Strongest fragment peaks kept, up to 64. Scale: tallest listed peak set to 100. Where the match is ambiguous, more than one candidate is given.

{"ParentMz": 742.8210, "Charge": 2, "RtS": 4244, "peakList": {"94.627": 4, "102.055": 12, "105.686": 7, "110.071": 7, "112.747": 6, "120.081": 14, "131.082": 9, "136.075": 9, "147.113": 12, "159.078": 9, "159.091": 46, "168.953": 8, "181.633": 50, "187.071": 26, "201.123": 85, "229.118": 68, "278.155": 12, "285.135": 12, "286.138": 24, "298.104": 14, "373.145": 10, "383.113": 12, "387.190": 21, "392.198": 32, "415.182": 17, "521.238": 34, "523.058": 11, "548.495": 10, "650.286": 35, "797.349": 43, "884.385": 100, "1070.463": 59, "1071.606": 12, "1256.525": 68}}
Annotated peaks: 147.113 y1, 278.155 y2, 392.198 y3, 521.238 y4, 650.286 y5, 797.349 y6, 884.385 y7, 1070.463 y8, 1256.525 y10, 229.118 b2, 286.138 b3, 415.182 b4, 201.123 a2, 387.190 a4, 159.078 internal EG-CO, 187.071 internal EG, 102.055 imm(E), 120.081 imm(F), 159.091 imm(W)
Interpretation: VEGEWSFEENMK
Confidence: confident, 99%
Next best: n/a
Formula: C65H93N15O23S
Monoisotopic mass: 1483.6289 Da
Mass error: -1.0 ppm
Explained intensity: 80%
Bond coverage: 10 of 11
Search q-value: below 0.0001
Neutral mass: 1483.627 Da
Order not fixed by the main ion series: V1-E2

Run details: The sample originates from Arabidopsis thaliana. Recorded for this sample: genotype: DCS2 overexpression (YFP tag); treatment: immunoprecipitation bait DCS2 (YFP tag). Proteins were proteolysed with trypsin. Recorded with HCD fragmentation (instrument: Orbitrap Fusion).